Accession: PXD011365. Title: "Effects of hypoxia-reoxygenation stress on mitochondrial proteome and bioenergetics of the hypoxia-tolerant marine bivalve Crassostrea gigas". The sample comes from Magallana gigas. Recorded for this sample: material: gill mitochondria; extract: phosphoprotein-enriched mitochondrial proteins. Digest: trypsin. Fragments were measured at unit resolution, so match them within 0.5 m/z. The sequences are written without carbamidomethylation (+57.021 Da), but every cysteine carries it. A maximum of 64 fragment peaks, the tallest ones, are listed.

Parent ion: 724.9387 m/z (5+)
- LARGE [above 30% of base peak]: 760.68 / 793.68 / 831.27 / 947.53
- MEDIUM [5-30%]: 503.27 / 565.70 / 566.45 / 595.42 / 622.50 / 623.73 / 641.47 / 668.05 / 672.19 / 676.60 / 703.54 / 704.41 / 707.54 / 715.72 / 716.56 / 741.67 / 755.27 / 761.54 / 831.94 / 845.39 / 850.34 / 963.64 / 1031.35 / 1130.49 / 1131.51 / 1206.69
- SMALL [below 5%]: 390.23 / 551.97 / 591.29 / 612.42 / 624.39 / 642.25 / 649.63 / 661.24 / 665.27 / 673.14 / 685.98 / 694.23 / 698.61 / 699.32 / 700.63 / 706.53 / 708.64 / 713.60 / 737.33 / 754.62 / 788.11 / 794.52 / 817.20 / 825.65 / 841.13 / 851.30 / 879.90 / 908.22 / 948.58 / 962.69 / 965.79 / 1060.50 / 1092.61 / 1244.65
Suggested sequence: ILNCQDDDGVLVGNWSGDYSDGKKPTHWTGSAK
ID confidence: 0.90
Intensity explained: 47%
Bonds covered: 7 of 32
Measured neutral mass: 3619.657 Da
Order taken from the database: I1-G9, N14-W15, S16-D18, Y19-K33
What each peak is: 622.50 [b11++], 641.47 [y18+++], 741.67 [y20+++], 760.68 [y21+++], 793.68 [y22+++], 831.27 [y23+++], 831.94 [y15++], 850.34 [b15++], 1031.35 [b9+], 1130.49 [b10+], 1131.51 [b10+ isotope]